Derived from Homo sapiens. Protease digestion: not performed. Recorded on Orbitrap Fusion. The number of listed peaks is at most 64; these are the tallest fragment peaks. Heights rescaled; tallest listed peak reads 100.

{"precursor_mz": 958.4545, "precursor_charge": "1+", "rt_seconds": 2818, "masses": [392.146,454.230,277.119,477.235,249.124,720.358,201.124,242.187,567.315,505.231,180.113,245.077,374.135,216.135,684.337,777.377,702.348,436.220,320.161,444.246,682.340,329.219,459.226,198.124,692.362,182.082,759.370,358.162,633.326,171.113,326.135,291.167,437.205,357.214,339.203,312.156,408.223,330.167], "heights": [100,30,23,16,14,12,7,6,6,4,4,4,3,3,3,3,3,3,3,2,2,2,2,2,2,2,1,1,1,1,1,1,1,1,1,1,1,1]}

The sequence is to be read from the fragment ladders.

The precursor ion (m/z 958.4545, charge 1+) has a neutral mass of 957.447 Da.

y series read C-terminus first; origin at water plus a proton (19.018):
y1 182.082: +163.064 = Y
y3 326.135: +144.053 = a gap that fits G + S (order open)
y4 454.230: +128.095 = K
y5 567.315: +113.085 = L/I
y6 682.340: +115.025 = D
Remainder from the last y ion to MH+: 276.11 = a gap that fits E + F (order open)

With a proton (1.007) as the starting point, the b ladder from the N-terminus reads:
b2 277.119: +276.112 = a gap that fits E + F (order open)
b3 392.146: +115.027 = D
b4 505.231: +113.085 = L/I
b5 633.326: +128.095 = K
b6 720.358: +87.032 = S
b7 777.377: +57.019 = G
Step from the last b ion to MH+ less water: 163.07 = Y

Reading, N- to C-terminus: <276.112>DLKSGY (unresolved stretches are given as masses). Read L as L or I.

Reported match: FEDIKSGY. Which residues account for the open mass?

276.112: FE, 276.111 by calculation
Whole peptide: calculated 957.444 Da, measured 957.447.

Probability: 99%
Peak labels:
m/z 182.08: y(1)
m/z 198.12: int(KS-18)
m/z 216.14: int(KS)
m/z 242.19: int(IK)
m/z 245.08: int(ED)
m/z 249.12: a(2)
m/z 277.12: b(2)
m/z 326.14: y(3)
m/z 329.22: int(IKS)
m/z 357.21: int(DIK)
m/z 358.16: int(EDI)
m/z 392.15: b(3)
m/z 436.22: y(4)-18
m/z 437.21: y(4)-17
m/z 444.25: int(DIKS)
m/z 454.23: y(4)
m/z 477.24: a(4)
m/z 505.23: b(4)
m/z 567.32: y(5)
m/z 633.33: b(5)
m/z 682.34: y(6)
m/z 692.36: a(6)
m/z 702.35: b(6)-18
m/z 720.36: b(6)
m/z 759.37: b(7)-18
m/z 777.38: b(7)